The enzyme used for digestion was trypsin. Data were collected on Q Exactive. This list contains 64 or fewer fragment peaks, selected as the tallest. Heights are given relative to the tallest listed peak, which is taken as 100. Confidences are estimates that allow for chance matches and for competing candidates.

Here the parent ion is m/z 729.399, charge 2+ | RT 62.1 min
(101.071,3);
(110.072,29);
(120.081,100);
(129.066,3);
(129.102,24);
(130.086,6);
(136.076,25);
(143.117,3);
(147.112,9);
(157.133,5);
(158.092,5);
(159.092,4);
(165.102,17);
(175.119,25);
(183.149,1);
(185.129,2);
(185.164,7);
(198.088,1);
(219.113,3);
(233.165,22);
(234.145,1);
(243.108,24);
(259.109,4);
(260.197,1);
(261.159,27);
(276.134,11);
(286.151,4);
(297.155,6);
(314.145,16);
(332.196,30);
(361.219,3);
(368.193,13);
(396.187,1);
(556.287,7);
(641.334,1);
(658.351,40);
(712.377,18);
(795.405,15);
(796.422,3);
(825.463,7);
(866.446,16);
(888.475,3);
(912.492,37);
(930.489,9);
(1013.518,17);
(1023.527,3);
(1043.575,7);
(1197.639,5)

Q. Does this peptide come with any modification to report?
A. Negative.

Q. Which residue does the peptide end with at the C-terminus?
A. Arginine [R].

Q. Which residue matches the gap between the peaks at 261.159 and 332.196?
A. The gap equals 71.037 and corresponds to alanine (A), which has a residue mass of 71.037.

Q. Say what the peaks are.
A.
110.07 imm. H
120.08 imm. F
157.13 int(AL-CO)
158.09 y1-NH3
175.12 y1
185.13 int(AL)
219.11 int(FA)
233.17 a2
261.16 b2
332.20 b3
361.22 y3
658.35 y6
795.41 y7
866.45 y8
1013.52 y9
1197.64 y11

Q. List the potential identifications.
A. LFALFAHPAESVR (confidence 99%)

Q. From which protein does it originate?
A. DnaJ homolog subfamily C GRV2 (GRV2, F4IVL6), residues 648 to 660; the same sequence is also encoded elsewhere (other genes: 4).

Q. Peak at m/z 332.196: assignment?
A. At m/z 332.196 the ion is b3, which denotes the first 3 residues (LFA), charge 1+.

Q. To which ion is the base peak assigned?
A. That's imm. F at m/z 120.081, in other words the immonium ion of phenylalanine.